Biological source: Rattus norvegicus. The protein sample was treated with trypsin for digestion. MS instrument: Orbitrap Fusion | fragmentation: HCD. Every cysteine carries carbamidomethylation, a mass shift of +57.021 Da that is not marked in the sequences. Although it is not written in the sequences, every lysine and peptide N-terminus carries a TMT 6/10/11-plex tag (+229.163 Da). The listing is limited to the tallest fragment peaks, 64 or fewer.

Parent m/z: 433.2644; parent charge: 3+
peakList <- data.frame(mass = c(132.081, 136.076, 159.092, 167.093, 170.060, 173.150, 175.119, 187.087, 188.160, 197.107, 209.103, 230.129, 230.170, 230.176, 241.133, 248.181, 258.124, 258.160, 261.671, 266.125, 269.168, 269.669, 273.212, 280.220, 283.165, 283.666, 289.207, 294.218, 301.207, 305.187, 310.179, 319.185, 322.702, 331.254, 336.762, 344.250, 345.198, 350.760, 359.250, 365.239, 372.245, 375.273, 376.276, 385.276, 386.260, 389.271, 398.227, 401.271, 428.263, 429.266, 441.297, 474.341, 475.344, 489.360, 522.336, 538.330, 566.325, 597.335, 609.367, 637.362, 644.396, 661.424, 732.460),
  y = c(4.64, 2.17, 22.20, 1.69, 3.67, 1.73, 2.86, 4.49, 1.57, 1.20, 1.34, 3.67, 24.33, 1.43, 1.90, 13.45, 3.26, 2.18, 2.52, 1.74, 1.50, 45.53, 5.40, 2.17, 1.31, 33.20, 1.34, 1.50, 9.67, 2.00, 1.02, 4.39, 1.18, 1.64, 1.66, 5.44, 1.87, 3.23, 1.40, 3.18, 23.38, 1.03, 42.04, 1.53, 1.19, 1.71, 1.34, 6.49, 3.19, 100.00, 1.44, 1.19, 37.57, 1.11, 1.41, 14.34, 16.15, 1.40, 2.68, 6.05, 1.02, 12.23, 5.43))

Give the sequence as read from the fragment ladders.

Precursor record: m/z 433.2644 | charge 3+ | neutral mass 1296.771 Da.

y series, C-terminal residue first, counted from water plus a proton (19.018):
y1 376.276: +357.258 = K(+229.16)
y2 475.344: +99.068 = V
y3 661.424: +186.080 = W
y4 732.460: +71.036 = A
How far from the last y ion to MH+? 565.32 = residues left unassigned

In the b series, reading runs from the N-terminus and begins at a proton (1.007):
b1 301.207: +300.200 = A with the terminal +229.16
b2 372.245: +71.038 = A
b3 429.266: +57.021 = G
b4 566.325: +137.059 = H
b5 637.362: +71.037 = A
Difference between MH+ less water and the last b ion: 642.41 = residues left unassigned

The spectrum is assigned to AAGHAWVK, calculated mass 1296.771 Da.

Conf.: almost certain
Ions assigned:
- imm W, 159.092
- internal-HA, 209.103
- internal-AW-CO, 230.129
- intact tag, 230.170
- internal-AW, 258.124
- internal-AGH, 266.125
- a1, 273.212
- b4++, 283.666
- b1, 301.207
- b5-H2O++, 310.179
- b5++, 319.185
- y3-NH3++, 322.702
- a2, 344.250
- y1-NH3, 359.250
- b2, 372.245
- y1, 376.276
- a3, 401.271
- b3, 429.266
- y2, 475.344
- a4, 538.330
- b4, 566.325
- a5, 609.367
- b5, 637.362
- y3-NH3, 644.396
- y3, 661.424
- y4, 732.460